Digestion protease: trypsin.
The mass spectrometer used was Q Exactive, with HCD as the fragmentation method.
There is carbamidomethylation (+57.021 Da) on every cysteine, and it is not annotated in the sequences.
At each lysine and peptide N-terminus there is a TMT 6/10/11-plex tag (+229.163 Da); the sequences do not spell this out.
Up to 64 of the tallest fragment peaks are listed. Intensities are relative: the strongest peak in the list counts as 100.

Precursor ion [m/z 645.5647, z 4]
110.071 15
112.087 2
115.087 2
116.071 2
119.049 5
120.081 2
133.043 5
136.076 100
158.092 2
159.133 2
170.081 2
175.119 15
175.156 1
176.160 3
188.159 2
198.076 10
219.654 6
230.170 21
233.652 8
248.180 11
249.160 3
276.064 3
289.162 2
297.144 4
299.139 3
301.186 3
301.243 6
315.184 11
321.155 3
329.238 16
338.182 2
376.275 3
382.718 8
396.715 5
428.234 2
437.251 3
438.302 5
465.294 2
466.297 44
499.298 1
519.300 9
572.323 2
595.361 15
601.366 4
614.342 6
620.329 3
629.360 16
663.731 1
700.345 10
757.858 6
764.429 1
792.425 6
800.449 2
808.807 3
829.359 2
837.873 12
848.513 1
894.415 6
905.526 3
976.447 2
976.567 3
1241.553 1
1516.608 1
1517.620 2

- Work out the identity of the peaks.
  {"175.119": "y1 +R", "338.182": "y2 +Y", "437.251": "y3 +V", "519.300": "y6^2 +KNE", "620.329": "y8^2 +SD", "700.345": "y9^2 +C", "757.858": "y10^2 +D", "837.873": "y11^2 +C", "894.415": "y12^2 +I", "329.238": "b1 +V", "466.297": "b2 +H", "233.652": "b2^2", "629.360": "b3 +Y", "315.184": "b3^2", "792.425": "b4 +Y", "396.715": "b4^2", "158.092": "y1-NH3", "321.155": "y2-NH3", "829.359": "y11-NH3^2", "301.243": "a1", "438.302": "a2", "601.366": "a3", "764.429": "a4", "276.064": "int. CD", "110.071": "immonium H", "112.087": "immonium R-NH3", "133.043": "immonium C(cam)", "136.076": "immonium Y", "230.170": "whole tag"}

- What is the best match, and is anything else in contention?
  VHYYICDCSDKNEVYR
Probability: 0.99

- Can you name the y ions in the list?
  y1, y2, y3, y6, y8, y9, y10, y11 and y12.

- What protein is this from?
  Short chain dehydrogenase/reductase family 16C, member 5a (SDR16C5, A0A669BZQ1), residues 88 to 103.

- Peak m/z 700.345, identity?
  m/z 700.345: y9^2, the last 9 residues (CSDKNEVYR), charge 2+.

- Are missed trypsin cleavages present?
  The chain stayed uncut after K11, which makes 1.